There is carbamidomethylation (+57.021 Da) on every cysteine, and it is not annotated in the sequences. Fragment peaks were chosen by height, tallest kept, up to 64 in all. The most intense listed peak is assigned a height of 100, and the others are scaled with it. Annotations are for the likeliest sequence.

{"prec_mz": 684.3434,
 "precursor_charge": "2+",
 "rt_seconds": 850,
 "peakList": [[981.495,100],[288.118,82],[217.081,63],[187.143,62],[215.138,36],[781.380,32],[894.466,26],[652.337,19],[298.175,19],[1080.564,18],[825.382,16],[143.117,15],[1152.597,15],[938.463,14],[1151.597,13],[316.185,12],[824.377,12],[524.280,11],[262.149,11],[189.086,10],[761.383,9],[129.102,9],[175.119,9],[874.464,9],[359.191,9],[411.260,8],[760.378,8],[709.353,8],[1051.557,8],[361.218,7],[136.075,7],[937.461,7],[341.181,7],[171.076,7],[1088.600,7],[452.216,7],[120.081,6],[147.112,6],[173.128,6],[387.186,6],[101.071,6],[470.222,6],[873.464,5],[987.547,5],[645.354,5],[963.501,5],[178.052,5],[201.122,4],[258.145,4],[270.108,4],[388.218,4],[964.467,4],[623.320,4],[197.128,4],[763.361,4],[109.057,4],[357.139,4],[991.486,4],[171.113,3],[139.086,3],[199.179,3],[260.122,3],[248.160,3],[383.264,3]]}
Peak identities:
101.071 imm(Q)
136.075 imm(Y)
143.117 internal AV-CO
171.113 internal AV
173.128 internal SL-CO
175.119 y(1)
189.086 a(2)
201.122 internal SL
217.081 b(2)
258.145 internal AVS
260.122 a(3)
262.149 y(2)
270.108 b(3)-H2O
288.118 b(3)
359.191 a(4)
361.218 y(3)
387.186 b(4)
524.280 y(4)
652.337 y(5)
781.380 y(6)
894.466 y(7)
964.467 y(8)-NH3
981.495 y(8)
1080.564 y(9)
1151.597 y(10)
1152.597 y(10) isotope
Call: TDAVSLEQYVSR - 0.99
Mods: none | Elemental formula: C58H94N16O22 | Calculated monoisotopic mass: 1366.6729 Da | Source protein: TNF receptor-associated protein 1 homolog, mitochondrial (trap1, Q86L04) | Residues: 494-505 | Taxon: Dictyostelium discoideum | Neutral mass: 1366.672 Da
Probably mixed in: TLTLIDSGIGM[+15.9949]TK/2 at m/z 683.37, with y(1) 147.112, b(2) 215.138, y(2) 248.160, b(3) 316.185, y(4) 452.216, y(7) 709.353, y(8) 824.377, y(9) 937.461

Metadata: Species in the dataset: Dictyostelium discoideum and Salmonella enterica subsp. enterica serovar Typhimurium str. 14028S. Experimental condition: fraction: gel slice 4. Proteins were proteolysed with trypsin. The fragmentation method was HCD, and the measurements were made on Q Exactive.